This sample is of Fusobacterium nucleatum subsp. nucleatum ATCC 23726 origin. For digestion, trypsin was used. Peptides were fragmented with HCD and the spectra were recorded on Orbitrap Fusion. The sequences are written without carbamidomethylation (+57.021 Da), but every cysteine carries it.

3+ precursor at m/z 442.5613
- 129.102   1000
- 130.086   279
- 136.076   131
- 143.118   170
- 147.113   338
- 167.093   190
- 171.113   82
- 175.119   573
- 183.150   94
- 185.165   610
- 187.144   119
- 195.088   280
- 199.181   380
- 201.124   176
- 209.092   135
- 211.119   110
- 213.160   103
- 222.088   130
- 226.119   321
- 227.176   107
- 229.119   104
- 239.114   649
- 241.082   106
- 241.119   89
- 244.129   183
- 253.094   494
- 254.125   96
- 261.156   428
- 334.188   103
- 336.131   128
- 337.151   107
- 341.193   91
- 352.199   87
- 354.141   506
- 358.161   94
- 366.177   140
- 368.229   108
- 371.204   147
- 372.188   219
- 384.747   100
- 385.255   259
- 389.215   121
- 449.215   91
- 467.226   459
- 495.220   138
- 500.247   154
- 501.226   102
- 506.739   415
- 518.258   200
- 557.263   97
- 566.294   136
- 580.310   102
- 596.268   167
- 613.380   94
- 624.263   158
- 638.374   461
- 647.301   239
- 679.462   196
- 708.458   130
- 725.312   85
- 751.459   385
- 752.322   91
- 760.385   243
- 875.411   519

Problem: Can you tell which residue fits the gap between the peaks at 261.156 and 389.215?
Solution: The difference is 128.059, which corresponds to glutamine (Q), residue mass 128.059.

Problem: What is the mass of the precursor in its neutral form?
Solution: Multiplying (m/z − 1.00728) by 3 gives a neutral mass of 1324.662 Da.

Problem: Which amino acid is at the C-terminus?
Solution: Lysine (K).

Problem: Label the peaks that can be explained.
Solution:
| m/z | ion |
|---|---|
| 129.102 | y1-18 |
| 130.086 | y1-17 |
| 147.113 | y1 |
| 185.165 | a2 |
| 213.160 | b2 |
| 244.129 | y2-17 |
| 261.156 | y2 |
| 334.188 | internal LTH-18 |
| 336.131 | internal THD-18 |
| 352.199 | internal LTH |
| 354.141 | internal THD |
| 358.161 | internal DIE |
| 366.177 | internal HDI |
| 371.204 | y3-18 |
| 372.188 | y3-17 |
| 389.215 | y3 |
| 467.226 | internal LTHD |
| 495.220 | internal HDIE |
| 500.247 | y4-18 |
| 501.226 | y4-17 |
| 506.739 | y8^2+ |
| 518.258 | y4 |
| 557.263 | y9^2+ |
| 566.294 | b5 |
| 647.301 | y5 |
| 760.385 | y6 |
| 875.411 | y7 |

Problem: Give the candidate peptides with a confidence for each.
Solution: {"VLTHDIEEQNK": "almost certain"}

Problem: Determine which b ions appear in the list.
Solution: b2 and b5.